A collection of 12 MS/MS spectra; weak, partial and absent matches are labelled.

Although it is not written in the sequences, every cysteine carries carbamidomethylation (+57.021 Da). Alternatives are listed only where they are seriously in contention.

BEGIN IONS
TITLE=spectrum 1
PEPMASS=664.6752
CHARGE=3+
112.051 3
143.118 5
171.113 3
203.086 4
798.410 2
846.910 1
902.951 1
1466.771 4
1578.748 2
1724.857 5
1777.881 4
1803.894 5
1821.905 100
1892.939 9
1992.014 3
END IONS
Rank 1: not identified

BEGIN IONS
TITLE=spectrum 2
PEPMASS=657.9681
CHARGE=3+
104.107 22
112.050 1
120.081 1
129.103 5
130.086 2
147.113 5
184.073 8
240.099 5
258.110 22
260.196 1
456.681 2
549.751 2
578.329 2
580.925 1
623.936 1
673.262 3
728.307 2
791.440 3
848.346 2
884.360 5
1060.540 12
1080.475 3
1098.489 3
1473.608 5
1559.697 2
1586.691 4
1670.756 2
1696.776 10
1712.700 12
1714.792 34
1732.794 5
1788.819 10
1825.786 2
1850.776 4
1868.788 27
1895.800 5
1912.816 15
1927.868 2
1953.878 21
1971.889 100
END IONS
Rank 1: unidentified

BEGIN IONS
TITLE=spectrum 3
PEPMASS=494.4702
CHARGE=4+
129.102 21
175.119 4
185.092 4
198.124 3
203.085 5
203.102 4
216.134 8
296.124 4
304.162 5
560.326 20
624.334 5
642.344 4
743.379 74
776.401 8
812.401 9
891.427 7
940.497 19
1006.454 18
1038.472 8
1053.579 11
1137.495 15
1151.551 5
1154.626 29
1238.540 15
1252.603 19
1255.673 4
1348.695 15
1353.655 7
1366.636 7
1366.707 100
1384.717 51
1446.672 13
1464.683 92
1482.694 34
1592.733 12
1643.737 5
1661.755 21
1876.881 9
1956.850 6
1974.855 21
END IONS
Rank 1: unidentified

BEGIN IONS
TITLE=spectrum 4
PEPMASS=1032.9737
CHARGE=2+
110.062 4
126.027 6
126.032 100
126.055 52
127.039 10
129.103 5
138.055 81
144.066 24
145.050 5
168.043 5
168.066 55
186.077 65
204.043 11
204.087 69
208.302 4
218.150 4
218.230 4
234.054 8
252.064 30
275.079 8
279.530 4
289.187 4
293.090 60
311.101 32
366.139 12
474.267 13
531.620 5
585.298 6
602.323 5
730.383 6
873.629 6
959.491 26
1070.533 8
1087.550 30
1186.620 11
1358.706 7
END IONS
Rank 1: SDSTGDGSATVQTQQQGQAAK
Chance of being right: 90%
Next best: none found
Annotated peaks: 129.103 (y1-H2O); 218.150 (y2); 289.187 (y3); 474.267 (y5); 585.298 (y6-NH3); 602.323 (y6); 730.383 (y7); 959.491 (y9); 1070.533 (y10-NH3); 1087.550 (y10); 1186.620 (y11); 1358.706 (y13)

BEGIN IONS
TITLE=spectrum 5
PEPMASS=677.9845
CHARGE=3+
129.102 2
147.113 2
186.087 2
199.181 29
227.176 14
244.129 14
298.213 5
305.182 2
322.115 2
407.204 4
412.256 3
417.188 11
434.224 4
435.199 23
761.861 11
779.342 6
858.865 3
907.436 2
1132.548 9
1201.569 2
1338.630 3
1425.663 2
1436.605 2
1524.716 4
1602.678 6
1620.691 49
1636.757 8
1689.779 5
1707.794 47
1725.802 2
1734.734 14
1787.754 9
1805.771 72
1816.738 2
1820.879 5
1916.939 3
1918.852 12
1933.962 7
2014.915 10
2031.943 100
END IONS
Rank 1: LLAAGY(ph)NNRVLS(ph)QNPNK
Chance of being right: 40%
Next best: none found
Annotated peaks: 129.102 (y1-H2O); 147.113 (y1); 199.181 (a2); 227.176 (b2); 244.129 (y2-NH3); 298.213 (b3); 858.865 (y14-H2O^2); 1636.757 (y14-H3PO4); 1707.794 (y15-H3PO4); 1734.734 (y14); 1787.754 (y15-H2O); 1805.771 (y15); 1820.879 (y16-H3PO4); 1918.852 (y16); 2031.943 (precursor)

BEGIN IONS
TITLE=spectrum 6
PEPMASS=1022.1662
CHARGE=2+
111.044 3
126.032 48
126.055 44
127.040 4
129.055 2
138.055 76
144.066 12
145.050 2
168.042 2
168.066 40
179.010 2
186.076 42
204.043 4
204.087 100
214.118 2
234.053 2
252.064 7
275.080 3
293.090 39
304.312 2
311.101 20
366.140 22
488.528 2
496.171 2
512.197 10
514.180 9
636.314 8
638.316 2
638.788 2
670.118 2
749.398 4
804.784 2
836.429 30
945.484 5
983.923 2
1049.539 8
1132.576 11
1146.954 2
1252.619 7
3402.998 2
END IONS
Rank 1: no peptide assigned

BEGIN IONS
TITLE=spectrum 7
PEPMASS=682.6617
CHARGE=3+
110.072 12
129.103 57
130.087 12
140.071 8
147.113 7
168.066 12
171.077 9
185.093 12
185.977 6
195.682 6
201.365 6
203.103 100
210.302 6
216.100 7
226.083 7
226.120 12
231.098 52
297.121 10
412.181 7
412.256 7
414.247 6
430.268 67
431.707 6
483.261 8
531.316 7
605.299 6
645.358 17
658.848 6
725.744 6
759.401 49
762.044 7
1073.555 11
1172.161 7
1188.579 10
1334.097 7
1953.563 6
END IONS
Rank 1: TEENAANKDNSLNNTPSVK
Chance of being right: 99%
Next best: none found
Organism: Exaiptasia diaphana
Annotated peaks: 129.103 (y1-H2O); 130.087 (y1-NH3); 147.113 (y1); 185.093 (int PS); 203.103 (a2); 216.100 (int NT); 231.098 (b2); 412.256 (y4-H2O); 430.268 (y4); 531.316 (y5); 645.358 (y6); 658.848 (y12^2); 759.401 (y7); 1073.555 (y10); 1188.579 (y11)

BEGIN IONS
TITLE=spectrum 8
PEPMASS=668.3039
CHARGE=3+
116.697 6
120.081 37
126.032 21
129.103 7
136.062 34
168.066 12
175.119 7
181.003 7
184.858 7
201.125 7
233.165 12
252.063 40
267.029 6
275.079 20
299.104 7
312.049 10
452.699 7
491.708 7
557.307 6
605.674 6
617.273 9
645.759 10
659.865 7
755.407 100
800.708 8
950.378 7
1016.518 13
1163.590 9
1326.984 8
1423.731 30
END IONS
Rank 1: VT(ph)DPS(ph)IM(ox)KGPLGHYRR
Chance of being right: 30%
Next best: none found
Annotated peaks: 175.119 (y1); 755.407 (y13-H3PO4^2)

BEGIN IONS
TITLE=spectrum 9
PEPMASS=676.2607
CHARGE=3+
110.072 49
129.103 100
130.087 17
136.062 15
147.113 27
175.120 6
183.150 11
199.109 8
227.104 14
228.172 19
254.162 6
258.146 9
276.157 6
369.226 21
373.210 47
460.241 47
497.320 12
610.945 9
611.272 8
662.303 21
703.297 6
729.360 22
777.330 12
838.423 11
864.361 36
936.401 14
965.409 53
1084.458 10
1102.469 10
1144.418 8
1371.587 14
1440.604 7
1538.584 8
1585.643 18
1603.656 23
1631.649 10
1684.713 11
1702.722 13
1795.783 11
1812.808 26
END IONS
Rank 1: KVS(ph)EAS(ph)YHTSDSDSPEK
Chance of being right: 90%
Next best: KVS(ph)EASY(ph)HTSDSDSPEK - 5%
Organism: Exaiptasia diaphana
Annotated peaks (top candidate): 110.072 (H immonium); 129.103 (y1-H2O); 130.087 (y1-NH3); 147.113 (y1); 199.109 (int PE-CO); 227.104 (int PE); 228.172 (b2); 258.146 (y2-H2O); 276.157 (y2); 373.210 (y3); 460.241 (y4); 662.303 (y6); 703.297 (y13-H3PO4^2); 777.330 (y7); 864.361 (y8); 965.409 (y9); 1084.458 (y10-H2O); 1102.469 (y10)

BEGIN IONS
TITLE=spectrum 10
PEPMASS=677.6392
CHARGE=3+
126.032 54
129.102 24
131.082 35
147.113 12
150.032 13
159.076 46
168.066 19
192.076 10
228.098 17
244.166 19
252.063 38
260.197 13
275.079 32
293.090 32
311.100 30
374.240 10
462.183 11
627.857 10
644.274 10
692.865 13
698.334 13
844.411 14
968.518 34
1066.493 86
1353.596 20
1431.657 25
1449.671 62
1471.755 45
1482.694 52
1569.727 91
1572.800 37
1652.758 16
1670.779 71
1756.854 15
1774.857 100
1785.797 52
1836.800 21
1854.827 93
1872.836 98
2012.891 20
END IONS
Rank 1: GTSDTSSNSKPTNS(ph)NVNLK
Chance of being right: 85%
Next best: GTSDTSSNSKPT(ph)NSNVNLK - 15%
Organism: Exaiptasia diaphana
Annotated peaks (top candidate): 129.102 (y1-H2O); 131.082 (a2); 147.113 (y1); 159.076 (b2); 228.098 (b3-H2O); 260.197 (y2); 374.240 (y3); 462.183 (b5); 692.865 (y13-H3PO4^2); 698.334 (y12^2); 844.411 (y16-H3PO4^2); 968.518 (y9-H3PO4); 1066.493 (y9); 1471.755 (y14-H3PO4); 1482.694 (y13); 1569.727 (y14); 1572.800 (y15-H3PO4); 1652.758 (y15-H2O); 1670.779 (y15); 1774.857 (y17-H3PO4); 1785.797 (y16); 1854.827 (y17-H2O); 1872.836 (y17)

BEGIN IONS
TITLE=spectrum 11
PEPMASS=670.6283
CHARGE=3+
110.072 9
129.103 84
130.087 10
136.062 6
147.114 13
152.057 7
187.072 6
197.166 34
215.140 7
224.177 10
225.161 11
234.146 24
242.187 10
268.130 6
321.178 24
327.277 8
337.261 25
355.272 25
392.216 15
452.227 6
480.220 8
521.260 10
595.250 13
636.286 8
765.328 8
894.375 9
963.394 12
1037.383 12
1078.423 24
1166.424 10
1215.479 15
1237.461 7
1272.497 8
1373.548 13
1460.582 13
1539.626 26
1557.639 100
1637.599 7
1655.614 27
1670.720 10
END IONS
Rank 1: KLIPSTGHDS(ph)EEDEASSK
Chance of being right: 99%
Next best: none found
Organism: Exaiptasia diaphana
Annotated peaks: 110.072 (H immonium); 129.103 (y1-H2O); 130.087 (y1-NH3); 147.114 (y1); 224.177 (b2-H2O); 225.161 (b2-NH3); 234.146 (y2); 242.187 (b2); 321.178 (y3); 327.277 (a3); 337.261 (b3-H2O); 355.272 (b3); 392.216 (y4); 480.220 (int PSTGH); 521.260 (y5); 595.250 (int PSTGHD); 636.286 (y6); 765.328 (y7); 894.375 (y8); 963.394 (y9-H3PO4); 1078.423 (y10-H3PO4); 1215.479 (y11-H3PO4); 1272.497 (y12-H3PO4); 1373.548 (y13-H3PO4); 1460.582 (y14-H3PO4); 1557.639 (y15-H3PO4); 1637.599 (y15-H2O); 1655.614 (y15); 1670.720 (y16-H3PO4)

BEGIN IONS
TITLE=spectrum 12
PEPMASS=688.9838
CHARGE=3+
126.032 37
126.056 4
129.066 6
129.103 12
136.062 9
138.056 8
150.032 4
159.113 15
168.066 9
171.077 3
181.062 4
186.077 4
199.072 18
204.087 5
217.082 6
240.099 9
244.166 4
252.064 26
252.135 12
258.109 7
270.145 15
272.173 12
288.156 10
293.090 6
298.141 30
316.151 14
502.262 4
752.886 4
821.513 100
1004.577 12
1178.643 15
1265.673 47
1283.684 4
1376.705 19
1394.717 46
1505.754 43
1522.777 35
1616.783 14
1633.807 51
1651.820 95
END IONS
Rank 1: (ac)-SSVEQESSSNS(ph)PPAKRPR
Chance of being right: 85%
Next best: (ac)-SSVEQESS(ph)SNSPPAKRPR - 5%; (ac)-SSVEQESSS(ph)NSPPAKRPR - 5%
Organism: Exaiptasia diaphana
Annotated peaks (top candidate): 199.072 (b2-H2O); 217.082 (b2); 240.099 (int EQ-H2O); 258.109 (int EQ); 272.173 (y2); 288.156 (a3); 298.141 (b3-H2O); 316.151 (b3); 821.513 (y7); 1004.577 (y9-H3PO4); 1178.643 (y11-H3PO4); 1265.673 (y12-H3PO4); 1394.717 (y13-H3PO4); 1522.777 (y14-H3PO4); 1651.820 (y15-H3PO4)

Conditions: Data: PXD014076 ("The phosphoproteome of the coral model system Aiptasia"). The sample under study is from Exaiptasia diaphana. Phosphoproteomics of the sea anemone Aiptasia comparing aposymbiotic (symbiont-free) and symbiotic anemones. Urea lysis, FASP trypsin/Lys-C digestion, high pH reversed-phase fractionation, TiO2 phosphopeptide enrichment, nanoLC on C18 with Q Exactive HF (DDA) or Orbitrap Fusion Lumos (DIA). The proteins were cleaved with trypsin. Fragment m/z values are singly charged equivalents where a charge could be assigned, and as recorded otherwise.